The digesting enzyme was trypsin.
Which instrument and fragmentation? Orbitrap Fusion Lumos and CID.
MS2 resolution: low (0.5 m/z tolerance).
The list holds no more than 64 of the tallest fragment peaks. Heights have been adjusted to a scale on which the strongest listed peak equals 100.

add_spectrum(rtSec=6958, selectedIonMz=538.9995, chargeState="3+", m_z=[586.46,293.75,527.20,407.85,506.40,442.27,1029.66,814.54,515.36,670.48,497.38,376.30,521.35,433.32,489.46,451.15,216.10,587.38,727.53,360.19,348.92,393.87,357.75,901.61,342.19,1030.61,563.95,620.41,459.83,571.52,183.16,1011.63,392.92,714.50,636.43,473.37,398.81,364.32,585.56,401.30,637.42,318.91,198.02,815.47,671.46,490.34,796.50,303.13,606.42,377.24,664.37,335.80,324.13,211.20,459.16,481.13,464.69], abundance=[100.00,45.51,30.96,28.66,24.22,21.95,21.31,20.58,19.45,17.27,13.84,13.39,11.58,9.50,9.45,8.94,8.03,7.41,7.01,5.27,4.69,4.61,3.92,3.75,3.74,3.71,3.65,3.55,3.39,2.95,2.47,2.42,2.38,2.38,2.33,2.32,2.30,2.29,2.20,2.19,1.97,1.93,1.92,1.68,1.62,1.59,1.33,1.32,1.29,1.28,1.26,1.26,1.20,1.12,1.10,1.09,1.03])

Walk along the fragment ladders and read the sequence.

Precursor m/z 538.9995 at 3+ works out to 1613.977 Da neutral mass.

y series, read from the C-terminus, beginning at water plus a proton (19.018):
y1 376.30: +357.28 = K(+229.16)
y2 489.46: +113.16 = L/I
y3 586.46: +97.00 = P
y4 714.50: +128.04 = Q
Whole peptide (MH+) minus the last y ion: 900.48 = a gap, not read here

b series from the N-terminal end, starting value H+ (1.007):
b ion 571.52: +570.51 = a gap, not read here
b ion 670.48: +98.96 = V
b ion 727.53: +57.05 = G
b ion 814.54: +87.01 = S
b ion 901.61: +87.07 = S
b ion 1029.66: +128.05 = Q
Subtracting water and the last b ion from MH+: 567.31 = a gap, not read here

These singly charged ions give only part of the sequence: <gap 570.51>VGSSQPLK(tmt). Read L as L or I.

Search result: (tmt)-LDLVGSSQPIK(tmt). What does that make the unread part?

570.51: (tmt)-LDL, 570.358 by calculation
Total: 1613.976 Da calculated, 1613.977 Da from the precursor.

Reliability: 99%
Fragment assignments: [(376.30, "y1"), (489.46, "y2"), (586.46, "y3"), (293.75, "y3++"), (714.50, "y4"), (357.75, "y4++"), (401.30, "y5++"), (473.37, "y7++"), (571.52, "b3"), (670.48, "b4"), (727.53, "b5"), (364.32, "b5++"), (814.54, "b6"), (407.85, "b6++"), (901.61, "b7"), (451.15, "b7++"), (1029.66, "b8"), (515.36, "b8++"), (563.95, "b9++"), (620.41, "b10++"), (398.81, "b6-H2O++"), (442.27, "b7-H2O++"), (1011.63, "b8-H2O"), (506.40, "b8-H2O++"), (377.24, "y1 isotope"), (490.34, "y2 isotope"), (587.38, "y3 isotope"), (671.46, "b4 isotope"), (815.47, "b6 isotope"), (1030.61, "b8 isotope")]